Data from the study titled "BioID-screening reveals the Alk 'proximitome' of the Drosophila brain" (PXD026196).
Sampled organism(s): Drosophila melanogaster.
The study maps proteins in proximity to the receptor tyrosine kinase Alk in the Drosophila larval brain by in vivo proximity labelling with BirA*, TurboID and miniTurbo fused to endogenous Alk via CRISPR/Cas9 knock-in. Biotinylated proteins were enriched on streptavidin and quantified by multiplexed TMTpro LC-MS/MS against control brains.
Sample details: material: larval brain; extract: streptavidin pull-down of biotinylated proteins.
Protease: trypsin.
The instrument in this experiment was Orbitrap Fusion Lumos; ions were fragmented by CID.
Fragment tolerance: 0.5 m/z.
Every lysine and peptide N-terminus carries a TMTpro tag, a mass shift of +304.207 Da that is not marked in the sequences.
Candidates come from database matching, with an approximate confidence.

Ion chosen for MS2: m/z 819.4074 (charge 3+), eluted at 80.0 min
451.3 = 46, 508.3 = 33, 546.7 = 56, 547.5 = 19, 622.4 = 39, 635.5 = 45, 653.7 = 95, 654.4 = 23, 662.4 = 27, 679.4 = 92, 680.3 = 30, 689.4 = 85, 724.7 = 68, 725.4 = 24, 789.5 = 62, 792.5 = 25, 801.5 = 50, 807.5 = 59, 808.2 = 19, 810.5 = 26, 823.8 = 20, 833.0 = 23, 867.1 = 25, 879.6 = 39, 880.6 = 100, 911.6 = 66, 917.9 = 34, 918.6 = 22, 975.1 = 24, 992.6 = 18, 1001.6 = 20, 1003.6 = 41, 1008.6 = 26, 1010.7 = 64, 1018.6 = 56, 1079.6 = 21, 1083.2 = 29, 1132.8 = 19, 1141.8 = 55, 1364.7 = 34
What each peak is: y4 (508.3), y5 (622.4), b10^2 (653.7), y6-17 (662.4), y6 (679.4), y6 M+1 (680.3), b11^2 or b4-18 (689.4), b12^2 (724.7), y15^2 or b13^2 (789.5), y7 (792.5), b14^2 (833.0), y8 (879.6), b15-18^2 (880.6), b16^2 (917.9), b17^2 (975.1), b7 (992.6), y9 (1008.6), b18^2 (1018.6), y10 (1079.6), b19-18^2 (1083.2), b20-18^2 (1132.8), b20^2 (1141.8)
Sequence: MSSPDGLDQAAAESLGNSFVR (0.90)
Mods: only the fixed ones | Molecular formula: C97[13C]7H167N27[15N]2O37S | Precursor error: +1.2 ppm | Explained intensity: 60% | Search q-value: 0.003 | Protein's organism: Drosophila melanogaster